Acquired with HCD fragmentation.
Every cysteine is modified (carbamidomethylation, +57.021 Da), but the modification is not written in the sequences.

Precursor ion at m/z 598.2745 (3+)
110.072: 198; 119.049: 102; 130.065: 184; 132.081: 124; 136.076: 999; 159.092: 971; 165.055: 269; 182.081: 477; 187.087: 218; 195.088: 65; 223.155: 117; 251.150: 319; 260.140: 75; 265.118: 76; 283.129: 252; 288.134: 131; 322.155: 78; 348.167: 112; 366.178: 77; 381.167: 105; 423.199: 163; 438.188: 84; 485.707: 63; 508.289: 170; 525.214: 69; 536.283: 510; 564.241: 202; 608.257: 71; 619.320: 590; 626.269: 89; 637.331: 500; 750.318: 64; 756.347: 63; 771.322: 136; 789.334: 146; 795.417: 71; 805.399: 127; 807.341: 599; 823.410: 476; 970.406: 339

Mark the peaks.
110.072 imm. H; 136.076 imm. Y; 159.092 imm. W; 182.081 y1; 195.088 internal HG; 223.155 a2; 251.150 b2; 260.140 internal TW-CO; 265.118 y2-H2O; 283.129 y2; 288.134 internal TW; 348.167 b3-H2O; 366.178 b3; 381.167 internal GWH; 423.199 b4; 438.188 internal GWHG; 485.707 y8++; 508.289 a5; 536.283 b5; 564.241 y5; 619.320 b6-H2O; 637.331 b6; 750.318 y6; 789.334 y7-H2O; 795.417 a7; 805.399 b7-H2O; 807.341 y7; 823.410 b7; 970.406 y8

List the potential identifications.
1. HLDGITWYGWHGSTY (99%)